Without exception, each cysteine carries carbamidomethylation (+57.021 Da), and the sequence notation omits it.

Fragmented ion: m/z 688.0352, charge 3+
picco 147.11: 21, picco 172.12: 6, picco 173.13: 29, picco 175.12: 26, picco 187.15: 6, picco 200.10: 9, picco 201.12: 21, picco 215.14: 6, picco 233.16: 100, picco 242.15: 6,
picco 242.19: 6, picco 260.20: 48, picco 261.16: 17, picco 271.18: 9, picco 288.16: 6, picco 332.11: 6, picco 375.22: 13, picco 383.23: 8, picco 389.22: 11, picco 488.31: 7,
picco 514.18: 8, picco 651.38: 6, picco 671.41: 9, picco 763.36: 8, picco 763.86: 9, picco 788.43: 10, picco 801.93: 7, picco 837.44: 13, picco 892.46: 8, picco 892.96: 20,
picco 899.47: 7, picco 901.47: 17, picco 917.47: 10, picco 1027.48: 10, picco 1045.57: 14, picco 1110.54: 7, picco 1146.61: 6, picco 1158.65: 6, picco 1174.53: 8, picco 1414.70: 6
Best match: FIQASEDLLKEHYIDLK, probability 99%
Explained intensity: 66%
Bond coverage: 12 of 16
Source protein: Nucleoside diphosphate kinase A (Nme1, Q05982)
Position in protein: 40-56
Observed mass: 2061.084 Da
Peak identities:
233.16: a2
260.20: y2
147.11: y1
892.96: b15-H2O²⁺
261.16: b2
901.47: y15²⁺
1045.57: y8
837.44: y14²⁺
375.22: y3
389.22: b3
788.43: y6
917.47: y7
200.10: int QA
892.46: y15-H2O²⁺
899.47: y7-H2O
801.93: y13²⁺
488.31: y4
242.15: int IQ
651.38: y5
1158.65: y9
242.19: y2-H2O
332.11: int SED

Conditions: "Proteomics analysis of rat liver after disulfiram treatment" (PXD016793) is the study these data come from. Origin (species): Rattus norvegicus. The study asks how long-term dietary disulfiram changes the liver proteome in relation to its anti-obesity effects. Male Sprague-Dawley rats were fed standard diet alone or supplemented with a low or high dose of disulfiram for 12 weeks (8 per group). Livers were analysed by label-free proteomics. Experimental condition: strain: Sprague-Dawley; material: liver; treatment: disulfiram; dose: 100 mg/kg body weight; medium: standard diet; time: 12 weeks. Digestion was done with trypsin. For these measurements the instrument was Q Exactive and fragmentation was done by HCD.